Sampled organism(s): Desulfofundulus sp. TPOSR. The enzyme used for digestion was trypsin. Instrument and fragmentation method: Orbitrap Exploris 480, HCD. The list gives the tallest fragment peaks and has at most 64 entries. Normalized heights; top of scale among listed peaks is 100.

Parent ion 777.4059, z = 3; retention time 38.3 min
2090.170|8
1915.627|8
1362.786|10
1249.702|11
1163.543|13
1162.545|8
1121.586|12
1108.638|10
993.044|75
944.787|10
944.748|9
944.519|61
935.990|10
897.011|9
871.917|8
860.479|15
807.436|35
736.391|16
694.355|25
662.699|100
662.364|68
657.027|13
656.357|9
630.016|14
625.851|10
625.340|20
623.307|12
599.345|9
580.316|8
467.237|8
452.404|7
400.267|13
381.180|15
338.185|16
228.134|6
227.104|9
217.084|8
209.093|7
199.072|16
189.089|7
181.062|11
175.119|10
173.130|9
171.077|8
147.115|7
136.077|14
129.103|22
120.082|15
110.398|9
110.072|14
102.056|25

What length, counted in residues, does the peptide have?
Its length is 20 residues.

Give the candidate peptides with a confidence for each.
ESEPPADEIIKSNILNLEYR
Assignment confidence: very high
Not ruled out: none

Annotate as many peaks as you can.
[(662.70, "y17+++ M+1"), (993.04, "y17++"), (662.36, "y17+++"), (944.52, "y16++"), (807.44, "y6"), (102.06, "a1"), (694.36, "y5"), (199.07, "b2-H2O"), (338.19, "y2"), (860.48, "y14++"), (381.18, "internal PPAD"), (136.08, "immonium Y"), (1121.59, "y9"), (623.31, "internal PPADEI"), (1249.70, "y10"), (175.12, "y1"), (935.99, "y16-NH3++"), (1362.79, "y11"), (227.10, "internal EP"), (467.24, "y3"), (580.32, "y4"), (217.08, "b2"), (209.09, "internal EP-H2O"), (189.09, "a2"), (228.13, "internal NI")]